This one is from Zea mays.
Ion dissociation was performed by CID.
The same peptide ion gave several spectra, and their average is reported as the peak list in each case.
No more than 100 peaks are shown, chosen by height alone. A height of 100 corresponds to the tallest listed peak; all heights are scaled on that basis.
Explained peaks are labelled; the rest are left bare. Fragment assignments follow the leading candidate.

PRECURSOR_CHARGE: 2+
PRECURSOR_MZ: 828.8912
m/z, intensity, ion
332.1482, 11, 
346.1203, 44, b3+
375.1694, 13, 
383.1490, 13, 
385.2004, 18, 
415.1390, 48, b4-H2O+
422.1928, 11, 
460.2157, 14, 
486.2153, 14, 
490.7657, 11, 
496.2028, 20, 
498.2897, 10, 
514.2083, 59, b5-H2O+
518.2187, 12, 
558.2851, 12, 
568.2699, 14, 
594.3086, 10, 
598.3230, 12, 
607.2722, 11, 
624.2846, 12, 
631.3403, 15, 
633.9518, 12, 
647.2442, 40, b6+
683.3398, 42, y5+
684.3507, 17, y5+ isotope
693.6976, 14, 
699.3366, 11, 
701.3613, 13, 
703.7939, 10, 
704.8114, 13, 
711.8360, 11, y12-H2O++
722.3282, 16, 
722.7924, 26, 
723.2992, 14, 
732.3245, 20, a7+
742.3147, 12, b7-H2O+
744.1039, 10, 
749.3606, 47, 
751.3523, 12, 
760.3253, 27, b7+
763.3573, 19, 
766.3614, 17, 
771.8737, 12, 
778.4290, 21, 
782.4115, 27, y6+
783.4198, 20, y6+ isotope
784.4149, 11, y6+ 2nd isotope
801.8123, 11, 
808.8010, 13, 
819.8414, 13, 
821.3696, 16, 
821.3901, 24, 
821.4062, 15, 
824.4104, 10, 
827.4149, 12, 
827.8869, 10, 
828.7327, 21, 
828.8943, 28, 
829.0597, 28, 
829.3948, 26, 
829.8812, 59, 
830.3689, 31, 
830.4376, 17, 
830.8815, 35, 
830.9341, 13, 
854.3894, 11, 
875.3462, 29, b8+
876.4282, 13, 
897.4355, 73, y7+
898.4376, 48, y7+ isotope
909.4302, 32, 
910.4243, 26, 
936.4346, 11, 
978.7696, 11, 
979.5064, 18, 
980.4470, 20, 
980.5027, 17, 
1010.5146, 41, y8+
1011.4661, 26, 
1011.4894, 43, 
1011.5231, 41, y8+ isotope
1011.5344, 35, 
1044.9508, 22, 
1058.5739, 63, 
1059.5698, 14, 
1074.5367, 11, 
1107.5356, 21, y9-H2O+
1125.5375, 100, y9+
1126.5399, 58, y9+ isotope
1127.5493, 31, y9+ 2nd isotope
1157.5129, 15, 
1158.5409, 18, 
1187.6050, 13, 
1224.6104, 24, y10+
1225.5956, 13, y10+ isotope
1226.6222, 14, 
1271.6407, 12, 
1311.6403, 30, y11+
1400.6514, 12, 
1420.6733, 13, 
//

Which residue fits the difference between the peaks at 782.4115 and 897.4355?
Measured gap 115.0240 versus residue mass 115.0269: a match to aspartate (D).

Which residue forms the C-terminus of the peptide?
Lysine [K].

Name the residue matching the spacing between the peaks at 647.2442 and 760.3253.
Peak-to-peak difference 113.0811; matches leucine or isoleucine (L/I), residue mass 113.0841.

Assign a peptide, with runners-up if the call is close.
1) DTESVDLDVNQFFK | 0.99

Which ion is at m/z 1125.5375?
Ion y9+ is the peak at m/z 1125.5375: the last 9 residues (DLDVNQFFK), charge 1+.